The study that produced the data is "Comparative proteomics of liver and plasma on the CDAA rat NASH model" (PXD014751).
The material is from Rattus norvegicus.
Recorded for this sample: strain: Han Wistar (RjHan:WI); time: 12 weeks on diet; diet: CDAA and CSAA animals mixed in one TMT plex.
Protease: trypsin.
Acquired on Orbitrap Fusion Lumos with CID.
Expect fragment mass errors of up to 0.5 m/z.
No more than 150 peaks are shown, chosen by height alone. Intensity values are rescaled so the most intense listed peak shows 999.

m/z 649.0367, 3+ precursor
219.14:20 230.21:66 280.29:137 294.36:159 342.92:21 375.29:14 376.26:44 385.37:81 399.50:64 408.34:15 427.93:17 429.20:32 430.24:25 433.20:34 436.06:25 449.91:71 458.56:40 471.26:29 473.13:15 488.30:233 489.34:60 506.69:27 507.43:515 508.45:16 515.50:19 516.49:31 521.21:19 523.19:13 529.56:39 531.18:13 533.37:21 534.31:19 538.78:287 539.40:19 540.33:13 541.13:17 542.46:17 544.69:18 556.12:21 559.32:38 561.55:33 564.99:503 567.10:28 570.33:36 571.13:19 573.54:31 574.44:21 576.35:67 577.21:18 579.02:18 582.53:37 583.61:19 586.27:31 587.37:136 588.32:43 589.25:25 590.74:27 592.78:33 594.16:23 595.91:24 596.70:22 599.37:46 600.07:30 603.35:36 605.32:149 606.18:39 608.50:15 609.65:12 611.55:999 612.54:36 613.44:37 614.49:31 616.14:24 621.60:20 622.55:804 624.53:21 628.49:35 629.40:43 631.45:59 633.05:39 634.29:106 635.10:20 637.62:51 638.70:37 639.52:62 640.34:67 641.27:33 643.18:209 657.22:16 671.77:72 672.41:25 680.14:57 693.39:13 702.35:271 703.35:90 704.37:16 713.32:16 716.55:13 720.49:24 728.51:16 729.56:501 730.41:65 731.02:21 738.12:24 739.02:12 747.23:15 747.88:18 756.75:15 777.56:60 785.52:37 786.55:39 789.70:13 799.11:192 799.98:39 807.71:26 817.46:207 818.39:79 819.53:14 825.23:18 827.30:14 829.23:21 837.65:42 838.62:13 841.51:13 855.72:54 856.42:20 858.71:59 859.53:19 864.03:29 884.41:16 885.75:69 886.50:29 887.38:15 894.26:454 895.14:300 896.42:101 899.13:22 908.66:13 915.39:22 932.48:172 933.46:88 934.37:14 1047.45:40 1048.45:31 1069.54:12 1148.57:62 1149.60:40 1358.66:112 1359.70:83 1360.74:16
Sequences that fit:
1. [TMT6plex]-K[TMT6plex]PITDDDVDRISL: 99%
Modifications: a TMT 6/10/11-plex tag on the N-terminus and a TMT 6/10/11-plex tag on K1; Molecular formula: C79[13C]8H147N19[15N]2O28; Calculated monoisotopic mass: 1944.0934 Da; Share of listed intensity explained: 47%; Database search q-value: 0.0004; Protein: Coatomer subunit beta (Copb1, P23514); Measured neutral mass: 1944.088 Da; Cleavage: one end was not made by the enzyme
Identified fragments: {"219.14": "y2", "294.36": "b1^2", "471.26": "y4-NH3", "488.30": "y4", "489.34": "y4 13C", "507.43": "b5^2", "538.78": "b10^3", "564.99": "b6^2", "586.27": "y5-NH3", "587.37": "b1", "588.32": "b1 13C", "603.35": "y5", "605.32": "b12^3", "622.55": "b7^2", "643.18": "precursor-H2O^3", "702.35": "y6", "703.35": "y6 13C", "729.56": "b9^2", "817.46": "y7", "818.39": "y7 13C", "864.03": "b11^2", "932.48": "y8", "933.46": "y8 13C", "1047.45": "y9", "1048.45": "y9 13C", "1148.57": "y10", "1149.60": "y10 13C", "1358.66": "y12", "1359.70": "y12 13C"}